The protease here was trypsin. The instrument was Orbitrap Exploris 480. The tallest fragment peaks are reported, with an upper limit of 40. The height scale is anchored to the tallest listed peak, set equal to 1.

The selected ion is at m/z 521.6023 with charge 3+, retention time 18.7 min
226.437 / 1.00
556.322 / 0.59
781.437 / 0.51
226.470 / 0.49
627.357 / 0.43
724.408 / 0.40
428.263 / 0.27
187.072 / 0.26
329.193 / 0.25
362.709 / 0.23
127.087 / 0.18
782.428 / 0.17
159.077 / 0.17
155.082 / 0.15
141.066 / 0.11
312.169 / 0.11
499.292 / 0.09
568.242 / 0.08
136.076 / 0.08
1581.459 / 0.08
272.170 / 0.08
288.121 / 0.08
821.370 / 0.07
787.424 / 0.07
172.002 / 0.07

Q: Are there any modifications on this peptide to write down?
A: Modifications to report: none.

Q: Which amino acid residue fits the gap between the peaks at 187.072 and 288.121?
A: The spacing comes out at 101.049. That corresponds to threonine (T), residue mass 101.048.

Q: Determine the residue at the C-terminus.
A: It is arginine (R).

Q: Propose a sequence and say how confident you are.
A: GETGPSGPVGPAGAVGPR
ID confidence: high

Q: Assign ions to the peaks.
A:
mz,ion
272.170,y(2)
329.193,y(3)
428.263,y(4)
499.292,y(5)
556.322,y(6)
627.357,y(7)
724.408,y(8)
362.709,y(8)(2+)
781.437,y(9)
187.072,b(2)
288.121,b(3)
312.169,y(3)-NH3
568.242,b(7)-H2O
821.370,b(10)-H2O
159.077,a(2)
127.087,internal-GP-CO
155.082,internal-GP

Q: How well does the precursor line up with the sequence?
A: By calculation the m/z is 521.6022, which means an error of +0.1 ppm.

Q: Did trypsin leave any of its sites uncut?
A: No site was missed.